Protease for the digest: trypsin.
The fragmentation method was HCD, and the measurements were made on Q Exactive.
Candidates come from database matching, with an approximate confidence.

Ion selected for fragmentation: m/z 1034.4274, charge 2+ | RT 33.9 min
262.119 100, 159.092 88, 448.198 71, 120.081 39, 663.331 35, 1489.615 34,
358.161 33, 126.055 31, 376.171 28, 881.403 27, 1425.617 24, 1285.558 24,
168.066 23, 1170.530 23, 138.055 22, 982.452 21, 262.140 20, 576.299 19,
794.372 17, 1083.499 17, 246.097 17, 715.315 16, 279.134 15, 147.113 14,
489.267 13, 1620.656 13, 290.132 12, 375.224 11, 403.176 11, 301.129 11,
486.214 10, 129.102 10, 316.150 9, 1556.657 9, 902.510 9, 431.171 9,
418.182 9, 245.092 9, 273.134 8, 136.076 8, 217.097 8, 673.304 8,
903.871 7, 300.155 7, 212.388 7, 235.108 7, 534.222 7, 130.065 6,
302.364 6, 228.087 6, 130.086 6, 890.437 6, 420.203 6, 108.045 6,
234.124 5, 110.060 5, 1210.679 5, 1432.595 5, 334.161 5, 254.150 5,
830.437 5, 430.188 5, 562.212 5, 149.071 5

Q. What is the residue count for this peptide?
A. 18 amino acid residues.

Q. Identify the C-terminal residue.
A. K (lysine).

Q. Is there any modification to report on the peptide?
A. Yes - oxidation on M6.

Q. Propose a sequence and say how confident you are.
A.
#1 FNWMGM[Oxidation]DSTTSMSSNLDK [99%]

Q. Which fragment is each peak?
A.
147.113	y_1
262.140	y_2
375.224	y_3
489.267	y_4
576.299	y_5
663.331	y_6
794.372	y_7
881.403	y_8
982.452	y_9
1083.499	y_10
1170.530	y_11
1285.558	y_12
1432.595	y_13
1489.615	y_14
1620.656	y_15
903.871	y_16²⁺
262.119	b_2
448.198	b_3
129.102	y_1-H2O
130.086	y_1-NH3
1425.617	y_14-CH4SO
1556.657	y_15-CH4SO
245.092	b_2-NH3
430.188	b_3-H2O
431.171	b_3-NH3
562.212	b_4-NH3
234.124	a_2
420.203	a_3
273.134	int. NW-CO
301.129	int. NW
120.081	F immonium
159.092	W immonium

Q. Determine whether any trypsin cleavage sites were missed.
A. No, none.